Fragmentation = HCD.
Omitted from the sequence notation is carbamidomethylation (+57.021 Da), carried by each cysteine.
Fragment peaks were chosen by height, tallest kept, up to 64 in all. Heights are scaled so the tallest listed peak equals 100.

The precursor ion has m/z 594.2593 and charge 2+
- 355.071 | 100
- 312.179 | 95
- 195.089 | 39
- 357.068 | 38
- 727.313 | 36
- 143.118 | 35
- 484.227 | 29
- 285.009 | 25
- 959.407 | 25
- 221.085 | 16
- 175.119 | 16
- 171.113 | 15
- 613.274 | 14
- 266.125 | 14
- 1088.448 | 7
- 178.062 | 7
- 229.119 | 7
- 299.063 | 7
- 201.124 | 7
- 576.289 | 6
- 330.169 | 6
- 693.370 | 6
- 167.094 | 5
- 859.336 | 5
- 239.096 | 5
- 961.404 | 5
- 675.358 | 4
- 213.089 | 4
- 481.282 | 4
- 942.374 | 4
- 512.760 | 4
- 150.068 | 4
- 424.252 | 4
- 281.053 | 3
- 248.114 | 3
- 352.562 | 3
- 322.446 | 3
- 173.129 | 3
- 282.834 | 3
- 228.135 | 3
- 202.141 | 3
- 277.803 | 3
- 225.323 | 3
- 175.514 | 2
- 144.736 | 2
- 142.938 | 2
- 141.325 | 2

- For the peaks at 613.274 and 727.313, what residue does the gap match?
  The gap amounts to 114.039; the matching residue is asparagine (N) at residue mass 114.043.

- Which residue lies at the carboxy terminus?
  R = arginine.

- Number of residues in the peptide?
  10 amino acid residues.

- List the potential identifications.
  VETMNEGDHR
P(correct): 99%

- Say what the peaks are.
  175.12 = y(1) +R, 312.18 = y(2) +H, 484.23 = y(4) +GD, 613.27 = y(5) +E, 727.31 = y(6) +N, 959.41 = y(8) +TM, 1088.45 = y(9) +E, 229.12 = b(2) +VE, 330.17 = b(3) +T, 942.37 = y(8)-NH3, 201.12 = a(2)

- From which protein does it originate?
  Gem-associated protein 6 (GEMIN6, Q8WXD5), residues 68 to 77.

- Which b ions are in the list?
  b2 and b3.

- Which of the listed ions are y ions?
  y1, y2, y4, y5, y6, y8 and y9.

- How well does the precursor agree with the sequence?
  From the calculated m/z, 594.2591, an error of +0.3 ppm follows.